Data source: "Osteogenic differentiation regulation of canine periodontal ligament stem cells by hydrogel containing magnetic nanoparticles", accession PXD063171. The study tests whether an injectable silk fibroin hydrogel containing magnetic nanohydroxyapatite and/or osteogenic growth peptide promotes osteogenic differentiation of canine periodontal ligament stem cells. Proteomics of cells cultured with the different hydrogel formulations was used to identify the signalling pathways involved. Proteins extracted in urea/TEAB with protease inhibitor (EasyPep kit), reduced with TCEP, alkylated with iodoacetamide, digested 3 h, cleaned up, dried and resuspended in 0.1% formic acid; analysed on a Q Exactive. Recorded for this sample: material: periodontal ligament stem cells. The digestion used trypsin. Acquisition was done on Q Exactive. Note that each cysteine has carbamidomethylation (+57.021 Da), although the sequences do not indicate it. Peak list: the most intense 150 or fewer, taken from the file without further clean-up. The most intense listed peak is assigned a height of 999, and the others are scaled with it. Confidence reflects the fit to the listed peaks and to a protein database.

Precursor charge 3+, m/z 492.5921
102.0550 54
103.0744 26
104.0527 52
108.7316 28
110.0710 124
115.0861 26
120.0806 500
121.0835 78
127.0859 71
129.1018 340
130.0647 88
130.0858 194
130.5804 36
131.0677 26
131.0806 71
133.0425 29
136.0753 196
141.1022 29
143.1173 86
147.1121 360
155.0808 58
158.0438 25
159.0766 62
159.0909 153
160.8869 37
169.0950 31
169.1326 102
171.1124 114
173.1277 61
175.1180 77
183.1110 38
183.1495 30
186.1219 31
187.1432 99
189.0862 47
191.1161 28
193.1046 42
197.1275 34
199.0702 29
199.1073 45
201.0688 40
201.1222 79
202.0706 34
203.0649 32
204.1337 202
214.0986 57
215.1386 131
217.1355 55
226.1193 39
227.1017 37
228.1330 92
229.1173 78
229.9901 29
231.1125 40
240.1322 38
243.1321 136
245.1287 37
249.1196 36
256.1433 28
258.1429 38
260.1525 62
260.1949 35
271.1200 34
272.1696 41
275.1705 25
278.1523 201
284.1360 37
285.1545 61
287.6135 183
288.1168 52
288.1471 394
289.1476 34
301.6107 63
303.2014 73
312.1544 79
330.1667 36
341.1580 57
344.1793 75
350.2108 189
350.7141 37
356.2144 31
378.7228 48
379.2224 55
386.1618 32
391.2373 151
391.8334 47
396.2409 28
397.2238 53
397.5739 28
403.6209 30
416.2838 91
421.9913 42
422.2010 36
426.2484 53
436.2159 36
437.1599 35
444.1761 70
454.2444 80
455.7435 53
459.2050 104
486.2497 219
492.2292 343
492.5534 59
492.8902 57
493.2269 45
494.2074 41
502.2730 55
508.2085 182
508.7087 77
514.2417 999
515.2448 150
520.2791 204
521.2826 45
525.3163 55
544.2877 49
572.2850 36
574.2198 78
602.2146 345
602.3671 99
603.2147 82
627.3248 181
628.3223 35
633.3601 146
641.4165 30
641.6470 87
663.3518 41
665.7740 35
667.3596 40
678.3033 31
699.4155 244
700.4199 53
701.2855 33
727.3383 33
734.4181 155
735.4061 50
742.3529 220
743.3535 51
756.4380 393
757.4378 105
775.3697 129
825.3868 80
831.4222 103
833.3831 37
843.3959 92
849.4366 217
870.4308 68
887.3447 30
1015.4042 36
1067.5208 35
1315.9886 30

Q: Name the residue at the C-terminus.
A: Residue: lysine (K).

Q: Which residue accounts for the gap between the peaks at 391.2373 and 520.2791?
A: Between the peaks lies a gap of 129.0418, matching glutamate (E), for which the residue mass is 129.0426.

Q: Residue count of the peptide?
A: The peptide is 12 residues long.

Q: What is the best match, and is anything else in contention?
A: RMPELDTLEIMK
Match probability: 99%
Also possible: nothing close

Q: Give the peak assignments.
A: 102.0550 -> imm(E), 104.0527 -> imm(M), 129.1018 -> y1-18, 130.0858 -> y1-17, 147.1121 -> y1, 193.1046 -> b3^2, 260.1525 -> a2, 271.1200 -> b2-17, 278.1523 -> y2, 288.1471 -> b2, 289.1476 -> b2 13C, 312.1544 -> internal LDT-18, 330.1667 -> internal LDT, 344.1793 -> internal TLE, 356.2144 -> internal LEI, 391.2373 -> y3, 422.2010 -> b7^2, 459.2050 -> internal ELDT, 486.2497 -> a4, 502.2730 -> y4-18, 514.2417 -> b4, 515.2448 -> b4 13C, 520.2791 -> y4, 521.2826 -> y4 13C, 627.3248 -> b5, 628.3223 -> b5 13C, 633.3601 -> y5, 734.4181 -> y6, 742.3529 -> b6, 743.3535 -> b6 13C, 825.3868 -> b7-18, 831.4222 -> y7-18, 843.3959 -> b7, 849.4366 -> y7, 1067.5208 -> b9-18